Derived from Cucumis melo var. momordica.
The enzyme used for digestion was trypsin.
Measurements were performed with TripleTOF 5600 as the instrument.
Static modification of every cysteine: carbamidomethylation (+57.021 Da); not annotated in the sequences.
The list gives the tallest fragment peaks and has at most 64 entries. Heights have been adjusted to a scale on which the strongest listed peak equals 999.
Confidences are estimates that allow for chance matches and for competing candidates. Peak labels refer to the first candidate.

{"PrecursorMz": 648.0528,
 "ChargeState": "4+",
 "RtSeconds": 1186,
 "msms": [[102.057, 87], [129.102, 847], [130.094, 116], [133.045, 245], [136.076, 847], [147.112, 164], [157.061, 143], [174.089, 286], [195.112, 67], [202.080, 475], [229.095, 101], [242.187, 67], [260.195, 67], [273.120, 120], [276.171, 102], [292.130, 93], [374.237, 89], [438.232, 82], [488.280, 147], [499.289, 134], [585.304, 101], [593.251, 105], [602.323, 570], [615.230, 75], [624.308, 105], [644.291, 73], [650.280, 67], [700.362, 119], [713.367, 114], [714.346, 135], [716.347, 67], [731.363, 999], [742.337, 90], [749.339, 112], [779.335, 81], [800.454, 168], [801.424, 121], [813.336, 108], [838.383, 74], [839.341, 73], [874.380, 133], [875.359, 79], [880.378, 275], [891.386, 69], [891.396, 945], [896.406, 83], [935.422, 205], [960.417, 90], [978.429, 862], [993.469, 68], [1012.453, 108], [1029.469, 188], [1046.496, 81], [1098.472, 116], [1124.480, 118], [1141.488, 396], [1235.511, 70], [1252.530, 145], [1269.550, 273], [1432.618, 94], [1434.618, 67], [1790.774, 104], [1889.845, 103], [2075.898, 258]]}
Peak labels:
147.112: y1 +K
260.195: y2 +L
374.237: y3 +N
488.280: y4 +N
602.323: y5 +N
731.363: y6 +E
891.396: y7 +C
978.429: y8 +S
1141.488: y9 +Y
1269.550: y10 +Q
1432.618: y11 +Y
838.383: y13^2+ +DK
1790.774: y14 +D
1889.845: y15 +V
2075.898: y17 +GE
202.080: b2 +NS
273.120: b3 +A
700.362: b7
1029.469: b10 +VDD
129.102: y1-H2O
242.187: y2-H2O
585.304: y5-NH3
713.367: y6-H2O
714.346: y6-NH3
874.380: y7-NH3
960.417: y8-H2O
1124.480: y9-NH3
1252.530: y10-NH3
1012.453: b10-NH3
716.347: b13-NH3^2+
174.089: a2
292.130: internal YQ
136.076: Imm-Y
Shortlist:
#1 NSALKGEVDDKYQYSCENNNLK (prob. 99%)
Mods: only the fixed ones
Calculated monoisotopic mass: 2588.1813 Da
Precursor error: +0.3 ppm
Matched intensity: 73%
Backbone bonds with an ion: 18 of 21
Protein: rhamnogalacturonan endolyase (E5676_scaffold455G005450, A0A5D3E6J1)
Protein positions: 193-214
Order not fixed by the main ion series: N1-S2, L4-K5, G6-E7